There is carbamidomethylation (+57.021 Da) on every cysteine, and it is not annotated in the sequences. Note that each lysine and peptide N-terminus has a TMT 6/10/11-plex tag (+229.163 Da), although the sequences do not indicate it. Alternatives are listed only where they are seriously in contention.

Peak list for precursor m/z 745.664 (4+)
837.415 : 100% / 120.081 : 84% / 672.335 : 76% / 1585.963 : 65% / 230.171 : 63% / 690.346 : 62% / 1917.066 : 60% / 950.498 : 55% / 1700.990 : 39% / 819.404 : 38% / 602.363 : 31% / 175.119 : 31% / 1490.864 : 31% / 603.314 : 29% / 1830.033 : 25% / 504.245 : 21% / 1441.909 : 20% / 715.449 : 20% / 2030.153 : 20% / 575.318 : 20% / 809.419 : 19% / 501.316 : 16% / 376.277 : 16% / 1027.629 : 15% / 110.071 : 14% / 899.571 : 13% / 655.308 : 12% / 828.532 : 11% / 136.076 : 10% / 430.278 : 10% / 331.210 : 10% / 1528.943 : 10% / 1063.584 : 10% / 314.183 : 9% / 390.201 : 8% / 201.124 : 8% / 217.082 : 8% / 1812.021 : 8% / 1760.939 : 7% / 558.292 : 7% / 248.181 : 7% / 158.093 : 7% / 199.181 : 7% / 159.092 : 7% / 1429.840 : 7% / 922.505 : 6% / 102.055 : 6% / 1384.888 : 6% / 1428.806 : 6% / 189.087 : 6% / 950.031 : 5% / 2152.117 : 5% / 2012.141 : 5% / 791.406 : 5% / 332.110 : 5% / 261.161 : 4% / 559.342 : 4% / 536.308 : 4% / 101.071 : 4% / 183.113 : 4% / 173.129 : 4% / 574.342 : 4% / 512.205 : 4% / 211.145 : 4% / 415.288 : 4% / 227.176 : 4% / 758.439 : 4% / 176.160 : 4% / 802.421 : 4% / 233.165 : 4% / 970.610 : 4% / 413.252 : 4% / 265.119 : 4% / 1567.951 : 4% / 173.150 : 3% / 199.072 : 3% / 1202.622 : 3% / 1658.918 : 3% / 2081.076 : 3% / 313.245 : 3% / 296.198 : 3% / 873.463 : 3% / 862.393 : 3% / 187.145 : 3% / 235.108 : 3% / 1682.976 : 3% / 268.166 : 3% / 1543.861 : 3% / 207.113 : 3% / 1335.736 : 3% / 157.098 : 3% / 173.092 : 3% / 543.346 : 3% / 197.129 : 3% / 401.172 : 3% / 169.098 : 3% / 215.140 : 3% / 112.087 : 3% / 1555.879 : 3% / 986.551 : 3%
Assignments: 175.119 y1+ +R | 331.210 y3+ +GV | 430.278 y4+ +V | 501.316 y5+ +A | 602.363 y6+ +T | 715.449 y7+ +I | 828.532 y8+ +L | 899.571 y9+ +A | 970.610 y10+ +A | 1027.629 y11+ +G | 1384.888 y12+ +K | 1441.909 y13+ +G | 1528.943 y14+ +S | 1585.963 y15+ +G | 1700.990 y16+ +D | 1830.033 y17+ +E | 1917.066 y18+ +S | 2030.153 y19+ +L | 390.201 b1+ +C | 504.245 b2+ +N | 603.314 b3+ +V | 690.346 b4+ +S | 837.415 b5+ +F | 950.498 b6+ +L | 1063.584 b7+ +L | 2081.076 b16+ | 2152.117 b17+ +A | 158.093 y1-NH3+ | 314.183 y3-NH3+ | 413.252 y4-NH3+ | 1567.951 y15-H2O+ | 1682.976 y16-H2O+ | 1812.021 y17-H2O+ | 950.031 y18-H2O++ | 2012.141 y19-H2O+ | 672.335 b4-H2O+ | 819.404 b5-H2O+ | 575.318 a3+ | 809.419 a5+ | 922.505 a6+ | 157.098 internal VG | 173.092 internal TA | 173.129 internal LS-CO | 183.113 internal LS-H2O | 187.145 internal IT-CO | 189.087 internal SE-CO | 197.129 internal IT-H2O | 199.072 internal SE-H2O | 199.181 internal LL-CO | 201.124 internal LS | 207.113 internal SF-CO | 215.140 internal IT | 217.082 internal SE | 227.176 internal LL | 233.165 internal FL-CO | 235.108 internal SF | 261.161 internal FL | 332.110 internal SED | 415.288 internal GK | 543.346 internal GKGA | 559.342 internal GSGK | 102.055 E immonium | 112.087 R-NH3 immonium | 120.081 F immonium | 230.171 intact tag
Assignment: CNVSFLLSEDGSGKGAALITAVGVR (very strong, 99%)
PTMs: only the fixed ones
Molecular formula: C124[13C]8H221N33[15N]2O40S
Calculated monoisotopic mass: 2978.6265 Da
Bonds covered: 23 of 24
Organism: Homo sapiens
Neutral mass: 2978.627 Da

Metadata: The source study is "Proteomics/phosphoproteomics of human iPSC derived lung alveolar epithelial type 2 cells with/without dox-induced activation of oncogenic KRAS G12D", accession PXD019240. The sample originates from Homo sapiens. Recorded for this sample: strain: iPSC line with NKX2-1 GFP and SFTPC tdTomato reporters; material: iPSC-derived alveolar epithelial type 2 cells; genotype: doxycycline-inducible KRAS G12D in AAVS1; extract: whole proteome; tmt mix: doxycycline vs vehicle. Cleaved with trypsin. Spectra were acquired on Q Exactive HF-X. Where isotope peaks gave a fragment's charge, it was converted to its singly charged m/z.